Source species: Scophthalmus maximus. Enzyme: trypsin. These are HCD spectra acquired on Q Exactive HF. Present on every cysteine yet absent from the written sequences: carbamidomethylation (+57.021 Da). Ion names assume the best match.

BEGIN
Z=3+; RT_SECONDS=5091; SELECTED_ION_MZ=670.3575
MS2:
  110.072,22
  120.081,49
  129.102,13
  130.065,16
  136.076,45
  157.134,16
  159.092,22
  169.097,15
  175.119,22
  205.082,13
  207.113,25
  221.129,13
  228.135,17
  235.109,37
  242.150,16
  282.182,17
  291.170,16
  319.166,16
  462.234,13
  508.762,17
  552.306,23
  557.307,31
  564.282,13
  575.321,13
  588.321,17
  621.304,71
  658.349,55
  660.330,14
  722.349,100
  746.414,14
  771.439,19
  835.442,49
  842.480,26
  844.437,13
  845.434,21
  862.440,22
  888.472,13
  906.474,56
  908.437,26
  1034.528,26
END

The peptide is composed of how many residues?
17 residues.

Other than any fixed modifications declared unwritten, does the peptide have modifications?
Yes, oxidation on M15.

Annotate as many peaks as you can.
136.076 immonium Y
159.092 immonium W
175.119 y1
207.113 a2
228.135 internal LN
235.109 b2
242.150 internal LQ
462.234 b4
508.762 y9-H2O++
557.307 b5-H2O
564.282 y4
575.321 b5
621.304 y5
658.349 b6-H2O
722.349 y6
771.439 y7-CH4SO
835.442 y7
842.480 y8-CH4SO
844.437 b7-H2O
862.440 b7
888.472 y8-H2O
906.474 y8
1034.528 y9

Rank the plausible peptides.
YALNLTWLQALTGLM[Oxidation]ER 0.99

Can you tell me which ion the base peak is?
The identity of the m/z 722.349 peak is y6: the last 6 residues (TGLMER), charge 1+.

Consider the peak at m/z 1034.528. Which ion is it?
Peak m/z 1034.528 -> y9: the last 9 residues (QALTGLMER), charge 1+.